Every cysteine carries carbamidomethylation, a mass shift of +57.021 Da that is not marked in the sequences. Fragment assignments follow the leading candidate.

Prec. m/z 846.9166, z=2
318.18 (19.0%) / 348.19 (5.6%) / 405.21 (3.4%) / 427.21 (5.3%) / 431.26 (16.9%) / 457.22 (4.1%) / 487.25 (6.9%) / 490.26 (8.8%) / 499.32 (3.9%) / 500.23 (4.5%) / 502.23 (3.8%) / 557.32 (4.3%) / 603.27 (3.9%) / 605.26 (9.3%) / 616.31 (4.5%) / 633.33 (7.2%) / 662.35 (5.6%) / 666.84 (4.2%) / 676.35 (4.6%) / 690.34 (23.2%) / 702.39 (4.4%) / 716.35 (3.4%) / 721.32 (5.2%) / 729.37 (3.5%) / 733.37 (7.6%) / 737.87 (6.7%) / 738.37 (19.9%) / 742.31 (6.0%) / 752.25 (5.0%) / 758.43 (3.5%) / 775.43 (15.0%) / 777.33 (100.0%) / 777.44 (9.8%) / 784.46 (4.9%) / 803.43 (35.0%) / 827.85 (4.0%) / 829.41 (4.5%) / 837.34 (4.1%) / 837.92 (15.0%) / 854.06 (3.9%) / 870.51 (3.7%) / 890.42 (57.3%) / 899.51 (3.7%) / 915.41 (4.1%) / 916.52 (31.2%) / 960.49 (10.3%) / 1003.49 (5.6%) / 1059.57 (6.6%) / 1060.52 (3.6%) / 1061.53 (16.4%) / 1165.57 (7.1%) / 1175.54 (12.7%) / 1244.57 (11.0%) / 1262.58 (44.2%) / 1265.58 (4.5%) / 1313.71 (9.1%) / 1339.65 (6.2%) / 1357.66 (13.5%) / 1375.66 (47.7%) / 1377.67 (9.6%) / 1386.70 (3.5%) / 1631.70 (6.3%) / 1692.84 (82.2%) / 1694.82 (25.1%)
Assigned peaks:
348.19  y3
490.26  y5
777.33  y8
890.42  y9
1003.49  y10
1060.52  y11
1175.54  y12
1262.58  y13
1375.66  y14
737.87  y15 2+
318.18  b3
431.26  b4
633.33  b6
690.34  b7
803.43  b8
916.52  b9
1244.57  y13-H2O
1357.66  y14-H2O
729.37  y15-NH3 2+
662.35  a7
775.43  a8
837.92  p-H2O 2+
1692.84  p
Proposed peptide: AFVLSDGLIGDDAASNK
Confidence: confident
Mods: none; Precursor error: -10.6 ppm; Matched intensity: 68%; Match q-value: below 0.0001; Protein: Nitrite reductase [NAD(P)H] (PDIGIT_LOCUS292, A0A9W4XG32); Species: Periconia digitata; Observed mass: 1691.819 Da

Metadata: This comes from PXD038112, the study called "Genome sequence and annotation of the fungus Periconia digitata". Organism(s): Periconia digitata. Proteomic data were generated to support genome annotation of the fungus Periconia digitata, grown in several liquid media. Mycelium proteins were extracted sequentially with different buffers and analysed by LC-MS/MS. The sample: strain: Y3 (CNCM I-4278); material: mycelium. Proteolytic enzyme: trypsin. Instrument used: timsTOF Pro.